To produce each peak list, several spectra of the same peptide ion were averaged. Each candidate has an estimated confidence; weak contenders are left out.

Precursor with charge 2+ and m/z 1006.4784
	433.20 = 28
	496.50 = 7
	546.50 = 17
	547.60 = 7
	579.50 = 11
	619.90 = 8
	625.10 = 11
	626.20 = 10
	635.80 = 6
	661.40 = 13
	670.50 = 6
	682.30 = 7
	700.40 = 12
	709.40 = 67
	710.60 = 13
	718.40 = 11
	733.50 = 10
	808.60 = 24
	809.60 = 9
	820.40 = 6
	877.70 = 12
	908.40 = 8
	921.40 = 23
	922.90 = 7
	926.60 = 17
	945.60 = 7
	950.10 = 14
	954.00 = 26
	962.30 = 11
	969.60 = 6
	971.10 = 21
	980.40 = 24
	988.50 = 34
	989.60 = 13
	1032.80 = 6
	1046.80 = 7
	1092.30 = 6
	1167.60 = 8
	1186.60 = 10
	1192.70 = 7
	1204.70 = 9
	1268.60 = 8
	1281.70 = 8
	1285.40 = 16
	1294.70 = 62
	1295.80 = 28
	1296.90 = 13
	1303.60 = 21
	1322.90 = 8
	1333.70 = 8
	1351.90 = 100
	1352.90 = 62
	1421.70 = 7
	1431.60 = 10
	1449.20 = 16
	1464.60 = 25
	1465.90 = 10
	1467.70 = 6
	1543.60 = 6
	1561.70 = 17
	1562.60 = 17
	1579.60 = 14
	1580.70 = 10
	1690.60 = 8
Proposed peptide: EEDSSLGPFELVYIEER (confidence 0.99)
Mods: none; Calculated mass: 2010.9422 Da; Cleavages seen: 10 of 16; Source protein: GTPase-activating protein gyp7 (gyp7, Q9UUH7); Residues: 358-374; Stretches of unproven order: D3-S5, P8-F9, E15-R17
Fragment assignments: y3 (433.20), y4 (546.50), y5 (709.40), y6 (808.60), y7 (921.40), y10 (1294.70), y11 (1351.90), y12 (1464.60), y15^2 (877.70), b6 (661.40), b7 (718.40), b9 (962.30), b11 (1204.70), b12 (1303.60), b14 (1579.60), y11-H2O (1333.70), b7-H2O (700.40), b11-H2O (1186.60), b14-H2O (1561.70), y4 isotope (547.60), y5 isotope (710.60), y6 isotope (809.60), y10 isotope (1295.80), y11 isotope (1352.90), b14-H2O isotope (1562.60), b14 isotope (1580.70)

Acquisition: The sample was prepared from Schizosaccharomyces pombe. These are CID spectra. Fragment masses are of low resolution, good to about 0.5 m/z.